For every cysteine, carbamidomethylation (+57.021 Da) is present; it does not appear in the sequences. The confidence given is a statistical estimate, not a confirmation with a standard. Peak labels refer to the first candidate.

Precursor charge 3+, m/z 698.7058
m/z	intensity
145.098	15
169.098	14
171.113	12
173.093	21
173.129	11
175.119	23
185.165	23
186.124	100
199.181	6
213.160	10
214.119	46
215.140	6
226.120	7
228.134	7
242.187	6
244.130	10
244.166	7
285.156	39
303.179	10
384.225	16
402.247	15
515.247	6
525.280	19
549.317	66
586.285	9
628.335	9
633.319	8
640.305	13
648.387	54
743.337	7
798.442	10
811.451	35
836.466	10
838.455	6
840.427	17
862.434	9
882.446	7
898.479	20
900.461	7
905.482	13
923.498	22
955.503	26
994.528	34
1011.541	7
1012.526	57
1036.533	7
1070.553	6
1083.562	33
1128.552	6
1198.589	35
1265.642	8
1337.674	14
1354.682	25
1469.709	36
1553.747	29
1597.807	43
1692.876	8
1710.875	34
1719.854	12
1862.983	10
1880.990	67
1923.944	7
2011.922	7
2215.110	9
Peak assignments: 186.124 a2, 1880.990 y18, 549.317 y4, 1012.526 y9, 648.387 y5, 214.119 b2, 1597.807 y15, 285.156 b3, 1469.709 y14, 1198.589 y11, 811.451 y6, 994.528 b10-NH3, 1710.875 y16, 1083.562 y10, 955.503 y8, 1354.682 y13, 185.165 internal VI-CO, 175.119 y1, 898.479 y7, 384.225 b4, 402.247 y3, 905.482 y17²⁺, 171.113 internal VA, 213.160 internal VI, 303.179 y2, 244.130 internal KD, 1862.983 y18-H2O, 1265.642 b14-H2O, 1692.876 b17, 1011.541 b10, 228.134 internal VQ, 242.187 internal IK
Peptide candidates:
- NVAVIKDGVDAGGSYVFVQR | 99%
Modifications: none
Precursor error: +2.4 ppm
Matched intensity: 73%
Bond coverage: 17 of 19
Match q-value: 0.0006
Measured neutral mass: 2093.096 Da
Residues whose order the peaks leave open: N1-V2, G8-V9

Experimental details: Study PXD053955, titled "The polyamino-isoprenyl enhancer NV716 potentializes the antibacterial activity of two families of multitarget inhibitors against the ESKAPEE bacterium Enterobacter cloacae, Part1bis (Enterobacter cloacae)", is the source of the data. Sampled organism(s): Enterobacter cloacae. Sample conditions: strain: ATCC 23355; material: cell lysate; extract: streptavidin enrichment of click-labelled proteins. Peptides were generated by digestion with trypsin. Acquired on Q Exactive Plus. Fragment m/z values are singly charged equivalents where a charge could be assigned, and as recorded otherwise.